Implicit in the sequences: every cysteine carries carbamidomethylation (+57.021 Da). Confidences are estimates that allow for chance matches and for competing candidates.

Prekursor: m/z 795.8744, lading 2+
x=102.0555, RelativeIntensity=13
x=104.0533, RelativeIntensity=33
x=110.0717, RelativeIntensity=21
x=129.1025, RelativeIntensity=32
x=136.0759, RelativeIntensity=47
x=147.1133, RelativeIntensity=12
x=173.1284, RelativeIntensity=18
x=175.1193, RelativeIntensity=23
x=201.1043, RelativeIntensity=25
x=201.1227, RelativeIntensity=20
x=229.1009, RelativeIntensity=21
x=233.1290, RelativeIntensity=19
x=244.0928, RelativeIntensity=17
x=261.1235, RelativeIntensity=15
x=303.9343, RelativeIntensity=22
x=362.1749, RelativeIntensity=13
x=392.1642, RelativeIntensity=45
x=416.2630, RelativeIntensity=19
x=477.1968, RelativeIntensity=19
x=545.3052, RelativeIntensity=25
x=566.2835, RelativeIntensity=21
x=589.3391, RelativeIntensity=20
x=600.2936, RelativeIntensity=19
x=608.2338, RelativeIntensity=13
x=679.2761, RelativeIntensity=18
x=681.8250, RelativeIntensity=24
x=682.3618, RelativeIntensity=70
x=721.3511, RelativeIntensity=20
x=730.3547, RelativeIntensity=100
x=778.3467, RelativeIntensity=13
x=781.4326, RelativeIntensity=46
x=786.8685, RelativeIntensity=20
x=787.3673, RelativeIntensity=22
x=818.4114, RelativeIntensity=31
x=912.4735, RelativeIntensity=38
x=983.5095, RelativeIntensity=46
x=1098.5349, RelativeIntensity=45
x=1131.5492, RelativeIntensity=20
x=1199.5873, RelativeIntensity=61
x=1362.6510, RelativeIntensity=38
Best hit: MPYTDAMVHEIQR
Assignment confidence: secure
Elemental formula: C68H107N19O21S2 | Monoisotopic mass: 1589.7330 Da | Precursor mass error: +0.8 ppm | Cleavages seen: 11 of 12 | Protein: Cytochrome P450 2C55 (Cyp2c55, Q9D816) | Residues: 345-357 | Organism: Mus musculus | Precursor neutral mass: 1589.734 Da | Stretches of unproven order: I11-Q12
Ions assigned: 730.3547 = y12 2+; 682.3618 = y5; 1199.5873 = y10; 136.0759 = Y immonium; 781.4326 = y6; 983.5095 = y8; 1098.5349 = y9; 392.1642 = b3; 1362.6510 = y11; 912.4735 = y7; 104.0533 = M immonium; 545.3052 = y4; 201.1043 = a2; 681.8250 = y11 2+; 175.1193 = y1; 787.3673 = precursor-NH3 2+; 110.0717 = H immonium; 229.1009 = b2; 721.3511 = y12-H2O 2+; 786.8685 = precursor-H2O 2+; 477.1968 = int(PYTD); 233.1290 = int(PY-CO); 600.2936 = y10 2+; 416.2630 = y3; 679.2761 = b6; 261.1235 = int(PY); 102.0555 = E immonium; 608.2338 = b5

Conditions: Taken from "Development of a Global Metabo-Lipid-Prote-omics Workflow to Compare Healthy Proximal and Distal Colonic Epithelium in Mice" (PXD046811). Source species: Mus musculus. Experimental condition: genotype: wild type; health: healthy. The peptides result from digestion with trypsin. How were the spectra acquired? On Q Exactive HF-X, using HCD.